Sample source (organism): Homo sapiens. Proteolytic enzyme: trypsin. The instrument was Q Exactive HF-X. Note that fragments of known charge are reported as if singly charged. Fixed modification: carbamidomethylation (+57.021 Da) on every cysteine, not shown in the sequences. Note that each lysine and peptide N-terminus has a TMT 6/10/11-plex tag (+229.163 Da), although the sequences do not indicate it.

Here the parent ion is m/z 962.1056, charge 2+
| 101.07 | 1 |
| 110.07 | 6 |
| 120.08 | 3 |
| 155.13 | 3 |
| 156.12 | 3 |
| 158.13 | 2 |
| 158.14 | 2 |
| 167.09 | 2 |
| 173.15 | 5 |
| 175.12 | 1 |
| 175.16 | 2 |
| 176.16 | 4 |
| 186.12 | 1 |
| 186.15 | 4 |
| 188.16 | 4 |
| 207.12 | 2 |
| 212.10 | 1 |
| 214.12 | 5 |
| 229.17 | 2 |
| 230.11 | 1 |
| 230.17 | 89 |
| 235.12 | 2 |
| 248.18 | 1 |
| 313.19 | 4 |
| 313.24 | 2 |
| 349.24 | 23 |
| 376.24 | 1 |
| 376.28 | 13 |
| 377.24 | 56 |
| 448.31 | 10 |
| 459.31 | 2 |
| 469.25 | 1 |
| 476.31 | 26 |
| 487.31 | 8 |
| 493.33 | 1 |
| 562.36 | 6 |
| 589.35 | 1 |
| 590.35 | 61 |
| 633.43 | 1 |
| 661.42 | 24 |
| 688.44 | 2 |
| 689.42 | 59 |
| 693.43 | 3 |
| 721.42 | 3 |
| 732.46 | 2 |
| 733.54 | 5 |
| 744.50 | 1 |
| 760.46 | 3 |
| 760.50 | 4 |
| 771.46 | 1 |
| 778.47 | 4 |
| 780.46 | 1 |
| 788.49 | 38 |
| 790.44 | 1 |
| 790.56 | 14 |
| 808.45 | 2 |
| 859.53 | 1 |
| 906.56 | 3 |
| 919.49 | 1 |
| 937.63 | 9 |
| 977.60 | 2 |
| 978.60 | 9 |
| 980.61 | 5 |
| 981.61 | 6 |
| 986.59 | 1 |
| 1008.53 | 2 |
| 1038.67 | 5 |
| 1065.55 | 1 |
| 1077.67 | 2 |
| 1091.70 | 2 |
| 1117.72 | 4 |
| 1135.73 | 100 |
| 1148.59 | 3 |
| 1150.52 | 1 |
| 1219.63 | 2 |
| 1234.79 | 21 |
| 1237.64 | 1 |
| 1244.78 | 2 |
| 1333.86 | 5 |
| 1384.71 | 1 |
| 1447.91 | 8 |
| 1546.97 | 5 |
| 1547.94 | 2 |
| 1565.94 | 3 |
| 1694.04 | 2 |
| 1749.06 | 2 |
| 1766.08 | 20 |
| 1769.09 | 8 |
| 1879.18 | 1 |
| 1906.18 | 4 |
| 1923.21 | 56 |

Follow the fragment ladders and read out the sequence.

Since the precursor at m/z 962.1056 has charge 2+, its neutral mass is 1922.197 Da.

y ladder as read from the C-terminus, with water plus a proton (19.018) as the base:
y1 376.28: +357.26 = K(+229.16)
y2 733.54: +357.26 = K(+229.16)
y3 790.56: +57.02 = G
y4 937.63: +147.07 = F
y5 1038.67: +101.04 = T
y6 1135.73: +97.06 = P
y7 1234.79: +99.06 = V
y8 1333.86: +99.07 = V
y9 1447.91: +114.05 = N
y10 1546.97: +99.06 = V
MH+ exceeds the last y ion by 376.23, corresponding to F with the terminal +229.16

b ions read from the N-terminal end; the starting point is a proton (1.007):
b1 377.24: +376.23 = F with the terminal +229.16
b2 476.31: +99.07 = V
b3 590.35: +114.04 = N
b4 689.42: +99.07 = V
b5 788.49: +99.07 = V
b7 986.59: +198.10 = a mass that would fit P + T
b 1547.94: +561.35 = an unassigned stretch
Step from the last b ion to MH+ less water: 357.25 = K(+229.16)

Peptide: FVNVVPTFGKK | calculated mass: 1922.196 Da.

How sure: 99%
Fragment matches: y6+ at 1135.73, whole tag at 230.17, b3+ at 590.35, b4+ at 689.42, b1+ at 377.24, parent+ at 1923.21, b5+ at 788.49, b2+ at 476.31, a4+ at 661.42, a1+ at 349.24, y7+ at 1234.79, y3+ at 790.56, y1+ at 376.28, a2+ at 448.31, y4+ at 937.63, y9+ at 1447.91, a3+ at 562.36, y5+ at 1038.67, y8+ at 1333.86, y10+ at 1546.97, VN internal at 214.12, y2+ at 733.54, a5+ at 760.50, VNV internal at 313.19, y6-H2O+ at 1117.72, PTFGK internal at 760.46, imm. F at 120.08, b10+ at 1547.94, b7+ at 986.59, b5-NH3+ at 771.46, VN-CO internal at 186.12